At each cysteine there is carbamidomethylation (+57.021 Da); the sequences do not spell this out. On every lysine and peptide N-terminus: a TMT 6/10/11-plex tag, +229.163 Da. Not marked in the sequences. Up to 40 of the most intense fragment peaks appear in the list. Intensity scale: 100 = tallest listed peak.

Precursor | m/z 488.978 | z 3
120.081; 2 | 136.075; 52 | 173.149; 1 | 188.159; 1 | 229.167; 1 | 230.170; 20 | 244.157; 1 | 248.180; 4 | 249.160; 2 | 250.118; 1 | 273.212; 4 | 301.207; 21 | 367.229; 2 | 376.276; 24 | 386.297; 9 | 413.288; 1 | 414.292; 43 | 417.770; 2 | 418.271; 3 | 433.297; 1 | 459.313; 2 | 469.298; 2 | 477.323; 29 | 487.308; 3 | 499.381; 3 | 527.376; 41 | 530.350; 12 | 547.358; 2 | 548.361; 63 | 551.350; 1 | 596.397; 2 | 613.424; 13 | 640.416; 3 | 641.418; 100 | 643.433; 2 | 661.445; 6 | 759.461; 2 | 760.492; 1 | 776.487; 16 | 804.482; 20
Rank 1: AILNYIATK (confidence 99%)
Mods: only the fixed ones; Theoretical neutral mass: 1463.9117 Da; Share of listed intensity explained: 92%; Neutral mass: 1463.912 Da; Residues whose order the peaks leave open: none
Labelled peaks:
120.081; 2 none | 136.075; 52 imm. Y | 173.149; 1 none | 188.159; 1 none | 229.167; 1 none | 230.170; 20 whole tag | 244.157; 1 none | 248.180; 4 none | 249.160; 2 none | 250.118; 1 none | 273.212; 4 a(1) | 301.207; 21 b(1) | 367.229; 2 none | 376.276; 24 y(1) | 386.297; 9 a(2) | 413.288; 1 none | 414.292; 43 b(2) | 417.770; 2 none | 418.271; 3 none | 433.297; 1 none | 459.313; 2 y(2)-H2O | 469.298; 2 none | 477.323; 29 y(2) | 487.308; 3 none | 499.381; 3 a(3) | 527.376; 41 b(3) | 530.350; 12 y(3)-H2O | 547.358; 2 none | 548.361; 63 y(3) | 551.350; 1 none | 596.397; 2 none | 613.424; 13 a(4) | 640.416; 3 none | 641.418; 100 b(4) | 643.433; 2 y(4)-H2O | 661.445; 6 y(4) | 759.461; 2 none | 760.492; 1 none | 776.487; 16 a(5) | 804.482; 20 b(5)

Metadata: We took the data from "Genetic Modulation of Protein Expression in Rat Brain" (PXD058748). The origin of the sample is Rattus norvegicus. The sample: material: whole brain. Proteolytic enzyme: trypsin. Spectra were acquired by HCD fragmentation; the instrument was Orbitrap Fusion.